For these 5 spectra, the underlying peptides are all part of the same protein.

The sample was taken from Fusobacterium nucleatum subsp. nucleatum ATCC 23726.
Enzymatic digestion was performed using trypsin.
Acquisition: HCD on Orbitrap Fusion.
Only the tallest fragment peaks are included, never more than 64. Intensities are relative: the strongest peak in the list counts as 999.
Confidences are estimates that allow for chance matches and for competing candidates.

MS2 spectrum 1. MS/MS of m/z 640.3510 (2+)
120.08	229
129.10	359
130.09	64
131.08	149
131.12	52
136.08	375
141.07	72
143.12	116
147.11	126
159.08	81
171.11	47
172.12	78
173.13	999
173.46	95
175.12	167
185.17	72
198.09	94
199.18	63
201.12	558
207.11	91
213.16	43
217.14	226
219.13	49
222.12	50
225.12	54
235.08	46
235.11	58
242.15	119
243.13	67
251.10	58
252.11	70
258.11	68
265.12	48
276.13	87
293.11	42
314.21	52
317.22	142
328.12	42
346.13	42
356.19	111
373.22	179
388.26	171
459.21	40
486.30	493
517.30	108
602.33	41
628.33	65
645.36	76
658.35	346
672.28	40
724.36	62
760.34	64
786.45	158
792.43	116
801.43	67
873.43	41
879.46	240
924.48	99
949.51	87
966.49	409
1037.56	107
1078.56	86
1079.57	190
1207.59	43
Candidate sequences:
1. SLLSSFQEAGIK (prob. 0.99)
Assigned peaks:
m/z 173.13: a2
m/z 201.12: b2
m/z 966.49: y9
m/z 129.10: y1-H2O
m/z 879.46: y8
m/z 120.08: Imm-F
m/z 1079.57: y10
m/z 388.26: y4
m/z 317.22: y3
m/z 147.11: y1
m/z 242.15: internal-AGI
m/z 143.12: internal-GI-CO
m/z 792.43: y7
m/z 517.30: y5
m/z 207.11: internal-SF-CO
m/z 276.13: internal-FQ
m/z 645.36: y6
m/z 258.11: internal-QE
m/z 628.33: y6-NH3
m/z 130.09: y1-NH3
m/z 235.11: internal-SF
m/z 314.21: b3
m/z 171.11: internal-GI
Another precursor seems to contribute: GTGILNHSFFDYEEYKGDIPTR [z=4] - b2 159.08, y1 175.12, y3 373.22, y4 486.30, y6 658.35, y7 786.45, y8 949.51, y9 1078.56, y10 1207.59

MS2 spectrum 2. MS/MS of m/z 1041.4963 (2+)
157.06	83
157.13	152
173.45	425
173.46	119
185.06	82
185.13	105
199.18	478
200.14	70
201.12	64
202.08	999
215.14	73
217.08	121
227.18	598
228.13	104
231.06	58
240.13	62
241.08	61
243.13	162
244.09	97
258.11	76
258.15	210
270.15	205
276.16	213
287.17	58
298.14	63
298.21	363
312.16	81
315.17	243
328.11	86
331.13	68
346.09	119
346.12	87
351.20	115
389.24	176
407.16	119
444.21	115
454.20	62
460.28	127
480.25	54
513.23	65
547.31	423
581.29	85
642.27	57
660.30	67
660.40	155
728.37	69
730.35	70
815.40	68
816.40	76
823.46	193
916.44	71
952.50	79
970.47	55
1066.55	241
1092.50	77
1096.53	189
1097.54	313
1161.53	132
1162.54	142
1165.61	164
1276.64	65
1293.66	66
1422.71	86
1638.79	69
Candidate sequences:
1. SNIESEEQVNEYISAIEK (prob. 0.99)
Assigned peaks:
m/z 202.08: b2
m/z 547.31: y5
m/z 315.17: b3
m/z 1066.55: y9
m/z 276.16: y2
m/z 258.15: y2-H2O
m/z 823.46: y7
m/z 389.24: y3
m/z 1165.61: y10
m/z 243.13: internal-IE
m/z 660.40: y6
m/z 157.13: internal-AI-CO
m/z 460.28: y4
m/z 217.08: internal-ES
m/z 407.16: internal-NEY
m/z 444.21: b4
m/z 185.13: internal-AI
m/z 228.13: internal-NI
m/z 244.09: internal-NE
m/z 346.12: internal-ESE
m/z 1422.71: y12
m/z 328.11: internal-ESE-H2O
m/z 185.06: b2-NH3
m/z 952.50: y8
m/z 258.11: internal-EQ
m/z 215.14: internal-IE-CO
m/z 200.14: internal-NI-CO
m/z 1638.79: y14
m/z 1293.66: y11
m/z 1276.64: y11-NH3
m/z 513.23: b5-H2O
m/z 201.12: internal-IS
m/z 298.14: b3-NH3
m/z 287.17: a3
m/z 642.27: b6-H2O
Another precursor seems to contribute: LIAIDDDYPM[+15.9949]TSFTEGFK [z=2] - b2 227.18, b3 298.21, y3 351.20, y4 480.25, y5 581.29, y6 728.37, y8 916.44

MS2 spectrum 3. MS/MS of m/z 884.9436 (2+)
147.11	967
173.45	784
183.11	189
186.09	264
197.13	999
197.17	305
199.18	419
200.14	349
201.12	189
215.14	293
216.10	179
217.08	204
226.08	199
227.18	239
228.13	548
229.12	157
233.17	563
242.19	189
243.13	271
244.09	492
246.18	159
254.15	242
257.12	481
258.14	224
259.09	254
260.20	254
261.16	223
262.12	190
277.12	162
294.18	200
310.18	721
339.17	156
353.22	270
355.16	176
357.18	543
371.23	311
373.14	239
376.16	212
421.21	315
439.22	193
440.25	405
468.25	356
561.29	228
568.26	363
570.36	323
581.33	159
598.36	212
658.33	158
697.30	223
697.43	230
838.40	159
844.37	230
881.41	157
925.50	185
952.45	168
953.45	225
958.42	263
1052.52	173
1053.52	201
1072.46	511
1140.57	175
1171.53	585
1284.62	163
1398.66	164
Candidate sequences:
1. KLENIVNNFEEEYK (prob. 0.99)
Assigned peaks:
m/z 147.11: y1
m/z 310.18: y2
m/z 1171.53: y9
m/z 357.18: internal-LEN
m/z 1072.46: y8
m/z 568.26: y4
m/z 468.25: b4-NH3
m/z 570.36: a5
m/z 421.21: y3-H2O
m/z 371.23: b3
m/z 353.22: b3-H2O
m/z 958.42: y7
m/z 697.43: b6
m/z 844.37: y6
m/z 697.30: y5
m/z 598.36: b5
m/z 376.16: internal-NNF
m/z 439.22: y3
m/z 242.19: b2
m/z 1398.66: y11
m/z 1284.62: y10
m/z 581.33: b5-NH3
m/z 339.17: internal-LEN-H2O

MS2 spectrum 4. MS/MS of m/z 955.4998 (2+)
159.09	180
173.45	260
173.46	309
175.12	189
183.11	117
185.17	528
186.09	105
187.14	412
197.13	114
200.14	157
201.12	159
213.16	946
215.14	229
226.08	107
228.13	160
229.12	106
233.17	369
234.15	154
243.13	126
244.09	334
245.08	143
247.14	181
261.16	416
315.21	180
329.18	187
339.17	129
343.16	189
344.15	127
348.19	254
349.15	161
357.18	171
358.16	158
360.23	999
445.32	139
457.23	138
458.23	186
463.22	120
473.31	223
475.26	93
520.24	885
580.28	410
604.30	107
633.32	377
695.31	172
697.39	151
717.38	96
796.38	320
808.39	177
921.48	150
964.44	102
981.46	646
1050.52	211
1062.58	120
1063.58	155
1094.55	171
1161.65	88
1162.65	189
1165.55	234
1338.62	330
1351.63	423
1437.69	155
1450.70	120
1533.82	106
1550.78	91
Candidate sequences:
1. IVFLVDEIGQYIGDNSK (prob. 0.99)
Assigned peaks:
m/z 360.23: b3
m/z 213.16: b2
m/z 520.24: y5
m/z 981.46: y9
m/z 185.17: a2
m/z 261.16: internal-FL
m/z 633.32: y6
m/z 233.17: internal-FL-CO
m/z 1338.62: y12
m/z 796.38: y7
m/z 348.19: y3
m/z 473.31: b4
m/z 247.14: internal-VF
m/z 1094.55: y10
m/z 349.15: internal-GQY
m/z 358.16: internal-DEI
m/z 1437.69: y13
m/z 234.15: y2
m/z 245.08: internal-DE
m/z 445.32: a4
m/z 457.23: internal-LVDE
m/z 344.15: internal-VDE
m/z 243.13: internal-EI
m/z 463.22: y4
m/z 186.09: internal-GQ
m/z 964.44: y9-NH3
m/z 475.26: internal-FLVD
m/z 1550.78: y14
Another precursor seems to contribute: TINEVWDEIIDNGFSR [z=2] - y1 175.12, b2 215.14, b3 329.18, b4 458.23, y5 580.28, y6 695.31, y7 808.39, y8 921.48, y9 1050.52, y10 1165.55, y11 1351.63, y12 1450.70

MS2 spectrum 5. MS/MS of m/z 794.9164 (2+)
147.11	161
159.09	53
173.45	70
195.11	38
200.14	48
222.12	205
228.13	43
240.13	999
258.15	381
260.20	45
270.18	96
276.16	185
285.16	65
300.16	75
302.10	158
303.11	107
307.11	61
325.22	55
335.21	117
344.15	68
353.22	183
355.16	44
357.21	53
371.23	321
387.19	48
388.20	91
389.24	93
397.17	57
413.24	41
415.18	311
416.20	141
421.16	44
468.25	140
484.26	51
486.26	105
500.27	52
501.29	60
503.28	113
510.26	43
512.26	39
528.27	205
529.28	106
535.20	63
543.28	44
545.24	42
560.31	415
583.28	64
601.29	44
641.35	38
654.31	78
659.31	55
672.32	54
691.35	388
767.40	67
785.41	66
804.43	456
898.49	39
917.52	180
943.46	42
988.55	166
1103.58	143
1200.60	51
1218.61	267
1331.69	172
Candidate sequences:
1. EKIDDAILMGNIEK (prob. 0.99)
Assigned peaks:
m/z 240.13: b2-H2O
m/z 804.43: y7
m/z 560.31: y5
m/z 691.35: y6
m/z 258.15: b2
m/z 371.23: b3
m/z 415.18: internal-IDDA
m/z 1218.61: y11
m/z 276.16: y2
m/z 353.22: b3-H2O
m/z 917.52: y8
m/z 1331.69: y12
m/z 988.55: y9
m/z 147.11: y1
m/z 302.10: internal-DDA
m/z 1103.58: y10
m/z 416.20: internal-LMGN
m/z 468.25: b4-H2O
m/z 503.28: y4
m/z 303.11: internal-MGN
m/z 486.26: b4
m/z 389.24: y3
m/z 654.31: b6-H2O
m/z 300.16: internal-DAI
m/z 344.15: internal-IDD
m/z 767.40: b7-H2O
m/z 785.41: b7
m/z 285.16: internal-GNI
m/z 583.28: b5-H2O
m/z 672.32: b6
m/z 357.21: internal-KID
m/z 1200.60: b11
m/z 200.14: internal-NI-CO
m/z 543.28: y5-NH3
m/z 601.29: b5
m/z 228.13: internal-NI
m/z 413.24: internal-DAIL
m/z 898.49: b8

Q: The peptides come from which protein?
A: ATP--cob(I)alamin adenosyltransferase (HMPREF0397_1337, D5RDQ2).

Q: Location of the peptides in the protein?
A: EKIDDAILMGNIEK (106-119), IVFLVDEIGQYIGDNSK (259-275), SLLSSFQEAGIK (425-436), KLENIVNNFEEEYK (1109-1122), SNIESEEQVNEYISAIEK (1211-1228).

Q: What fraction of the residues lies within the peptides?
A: 75 of 1250 residues, which is 6%.